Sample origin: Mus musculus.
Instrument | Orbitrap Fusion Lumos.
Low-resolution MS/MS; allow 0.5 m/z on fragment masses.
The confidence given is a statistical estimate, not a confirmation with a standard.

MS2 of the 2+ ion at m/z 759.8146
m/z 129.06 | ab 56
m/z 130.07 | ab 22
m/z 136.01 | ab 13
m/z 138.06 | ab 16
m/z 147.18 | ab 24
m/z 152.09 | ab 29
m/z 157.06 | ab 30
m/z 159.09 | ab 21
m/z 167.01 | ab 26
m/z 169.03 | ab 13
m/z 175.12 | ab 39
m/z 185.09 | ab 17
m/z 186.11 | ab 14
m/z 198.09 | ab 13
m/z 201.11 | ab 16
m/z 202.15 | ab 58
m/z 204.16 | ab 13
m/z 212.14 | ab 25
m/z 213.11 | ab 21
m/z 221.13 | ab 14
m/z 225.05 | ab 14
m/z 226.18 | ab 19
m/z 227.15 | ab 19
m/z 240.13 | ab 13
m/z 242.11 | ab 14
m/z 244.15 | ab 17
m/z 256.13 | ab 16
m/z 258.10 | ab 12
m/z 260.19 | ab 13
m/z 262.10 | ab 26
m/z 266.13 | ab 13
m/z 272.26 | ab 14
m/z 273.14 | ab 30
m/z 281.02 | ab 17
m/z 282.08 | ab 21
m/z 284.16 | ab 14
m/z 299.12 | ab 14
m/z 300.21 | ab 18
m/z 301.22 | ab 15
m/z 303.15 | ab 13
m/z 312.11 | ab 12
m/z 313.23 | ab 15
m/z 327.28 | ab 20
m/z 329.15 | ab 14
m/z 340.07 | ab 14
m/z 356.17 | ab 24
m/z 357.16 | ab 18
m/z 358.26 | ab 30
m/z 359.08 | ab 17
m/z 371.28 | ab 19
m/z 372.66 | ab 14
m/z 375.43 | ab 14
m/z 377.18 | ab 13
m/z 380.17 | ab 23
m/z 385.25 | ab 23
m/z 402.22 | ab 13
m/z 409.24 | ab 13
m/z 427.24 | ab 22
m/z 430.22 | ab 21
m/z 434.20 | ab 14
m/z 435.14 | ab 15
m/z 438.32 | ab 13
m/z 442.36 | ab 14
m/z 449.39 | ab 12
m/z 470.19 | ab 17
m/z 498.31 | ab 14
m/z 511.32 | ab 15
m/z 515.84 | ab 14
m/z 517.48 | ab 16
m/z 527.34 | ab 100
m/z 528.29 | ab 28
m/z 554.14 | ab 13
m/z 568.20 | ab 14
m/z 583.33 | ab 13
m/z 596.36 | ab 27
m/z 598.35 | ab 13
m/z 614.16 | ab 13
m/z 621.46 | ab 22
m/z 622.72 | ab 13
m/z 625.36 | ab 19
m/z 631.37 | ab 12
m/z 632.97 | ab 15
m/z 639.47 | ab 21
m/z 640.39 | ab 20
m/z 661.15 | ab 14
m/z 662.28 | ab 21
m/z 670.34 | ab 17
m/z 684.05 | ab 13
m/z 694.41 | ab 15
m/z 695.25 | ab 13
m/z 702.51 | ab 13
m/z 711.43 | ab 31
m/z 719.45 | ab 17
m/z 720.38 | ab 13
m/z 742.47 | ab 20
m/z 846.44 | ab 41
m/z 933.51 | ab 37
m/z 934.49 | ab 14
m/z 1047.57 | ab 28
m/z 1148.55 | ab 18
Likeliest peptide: SNATNSSYS(+79.97)PPTGR
Confidence: strong, 95%
Alternative assignments: -
Modified residues: phosphorylation on S9; Molecular formula: C58H92N19O27P; Calculated mass: 1517.6148 Da; Mass error: -0.1 ppm; Bonds covered: 7 of 13; Taxon: Mus musculus; Precursor neutral mass: 1517.615 Da
Interpreted peaks:
136.01: immonium Y
175.12: y_1
185.09: b_2-NH3
202.15: b_2
256.13: b_3-NH3
273.14: b_3
356.17: b_4-H2O
430.22: y_4
470.19: b_5-H2O
527.34: y_5
528.29: y_5 isotope
596.36: y_6-H3PO4
662.28: b_7
694.41: y_6
846.44: y_8-H3PO4
933.51: y_9-H3PO4
934.49: y_9-H3PO4 isotope
1047.57: y_10-H3PO4
1148.55: y_11-H3PO4